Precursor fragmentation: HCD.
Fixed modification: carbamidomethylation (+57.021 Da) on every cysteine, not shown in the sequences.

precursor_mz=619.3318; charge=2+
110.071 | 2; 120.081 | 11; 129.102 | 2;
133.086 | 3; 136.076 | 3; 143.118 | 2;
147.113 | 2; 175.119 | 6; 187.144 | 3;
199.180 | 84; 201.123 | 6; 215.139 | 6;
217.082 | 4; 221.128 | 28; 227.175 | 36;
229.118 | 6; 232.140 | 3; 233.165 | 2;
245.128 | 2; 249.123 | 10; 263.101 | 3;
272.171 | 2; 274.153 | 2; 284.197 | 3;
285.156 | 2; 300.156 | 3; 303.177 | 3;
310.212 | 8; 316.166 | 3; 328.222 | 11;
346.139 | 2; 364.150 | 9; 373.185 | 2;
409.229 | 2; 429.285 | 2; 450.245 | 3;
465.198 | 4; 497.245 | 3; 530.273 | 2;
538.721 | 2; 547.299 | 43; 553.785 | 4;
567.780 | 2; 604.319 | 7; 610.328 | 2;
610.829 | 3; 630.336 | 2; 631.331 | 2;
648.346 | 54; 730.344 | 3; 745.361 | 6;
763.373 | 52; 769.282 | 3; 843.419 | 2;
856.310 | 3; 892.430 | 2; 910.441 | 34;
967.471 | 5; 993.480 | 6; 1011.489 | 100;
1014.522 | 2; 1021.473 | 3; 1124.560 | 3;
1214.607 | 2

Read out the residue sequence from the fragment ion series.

A precursor at m/z 619.3318 with charge 2+ means a neutral mass of 1236.649 Da.

Start at 19.018 (water plus a proton) and follow the y series from the C-terminus:
y1 175.119: +156.101 = R
y2 232.140: +57.021 = G
y3 303.177: +71.037 = A
y4 450.245: +147.068 = F
y5 547.299: +97.054 = P
y6 648.346: +101.047 = T
y7 763.373: +115.027 = D
y8 910.441: +147.068 = F
y9 1011.489: +101.048 = T
Subtracting the last y ion from MH+: 226.17 = a gap consistent with L/I + L/I

The b series is read from the N-terminus and starts from a proton (1.007):
b2 227.175: +226.168 = a gap consistent with L/I + L/I
b3 328.222: +101.047 = T

Sequence with mass gaps: <gap 226.168>TFDTPFAGR.

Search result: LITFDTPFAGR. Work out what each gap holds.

226.168: LI, 226.168 by calculation
Calculated mass 1236.650 Da; observed 1236.649 Da.

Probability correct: 0.99
Explained peaks: 120.08 imm F, 175.12 y1, 187.14 int. IT-CO, 199.18 a2, 215.14 int. IT, 217.08 int. DT, 221.13 int. TF-CO, 227.18 b2, 232.14 y2, 245.13 int. PF, 249.12 int. TF, 263.10 int. FD, 274.15 y5 2+, 303.18 y3, 310.21 b3-H2O, 316.17 y6-NH3 2+, 328.22 b3, 346.14 int. TFD-H2O, 364.15 int. TFD, 373.19 y7-H2O 2+, 450.25 y4, 465.20 int. TFDT, 497.25 y9-H2O 2+, 530.27 y5-NH3, 547.30 y5, 553.79 y10-H2O 2+, 610.33 precursor-H2O 2+, 610.83 precursor-H2O 2+ isotope, 630.34 y6-H2O, 648.35 y6, 745.36 y7-H2O, 763.37 y7, 892.43 y8-H2O, 910.44 y8, 993.48 y9-H2O, 1011.49 y9